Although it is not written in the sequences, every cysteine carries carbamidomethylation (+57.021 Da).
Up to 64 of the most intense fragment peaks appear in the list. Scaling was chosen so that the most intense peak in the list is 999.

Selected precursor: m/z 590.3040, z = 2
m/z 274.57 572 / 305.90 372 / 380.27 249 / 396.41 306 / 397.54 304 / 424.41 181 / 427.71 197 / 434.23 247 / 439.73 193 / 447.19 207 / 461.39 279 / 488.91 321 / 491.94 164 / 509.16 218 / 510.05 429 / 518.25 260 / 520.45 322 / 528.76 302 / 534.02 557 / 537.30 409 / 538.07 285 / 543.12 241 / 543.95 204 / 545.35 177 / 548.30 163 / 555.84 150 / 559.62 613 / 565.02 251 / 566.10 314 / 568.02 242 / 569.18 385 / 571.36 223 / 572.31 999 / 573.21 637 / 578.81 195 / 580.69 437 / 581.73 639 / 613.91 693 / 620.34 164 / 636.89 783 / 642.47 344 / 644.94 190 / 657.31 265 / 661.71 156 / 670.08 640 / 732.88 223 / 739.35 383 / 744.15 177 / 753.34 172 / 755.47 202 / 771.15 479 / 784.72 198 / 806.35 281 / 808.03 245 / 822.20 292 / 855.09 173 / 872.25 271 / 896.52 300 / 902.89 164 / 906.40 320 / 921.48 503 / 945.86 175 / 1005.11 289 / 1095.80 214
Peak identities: 427.71 -> y7^2, 906.40 -> b8, 1005.11 -> b9, 491.94 -> b5-H2O or y4-H2O, 510.05 -> y4 or b5, 670.08 -> y5 or b6
Best match: [Gln->pyro-Glu]-QVDAICHVVR
Assignment confidence: 90%
Chemical formula: C50H82N16O15S | Calculated mass: 1178.5866 Da | Mass error: +5.8 ppm | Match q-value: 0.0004 | Protein: Ribosome-binding ATPase YchF (ychF, A0A2T5IIE0) | Protein's organism: Trichococcus patagoniensis | Observed mass: 1178.593 Da

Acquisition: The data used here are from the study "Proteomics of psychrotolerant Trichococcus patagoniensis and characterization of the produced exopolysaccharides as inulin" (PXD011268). The sample was prepared from Trichococcus patagoniensis. The sample: strain: DSM 18806T; material: cells; treatment: growth at 0 °C; extract: French press lysate, in-gel tryptic digest; fraction: gel slice b. The sample was digested using trypsin. The instrument in this experiment was LTQ Orbitrap; ions were fragmented by CID. Fragment masses are of low resolution, good to about 0.5 m/z.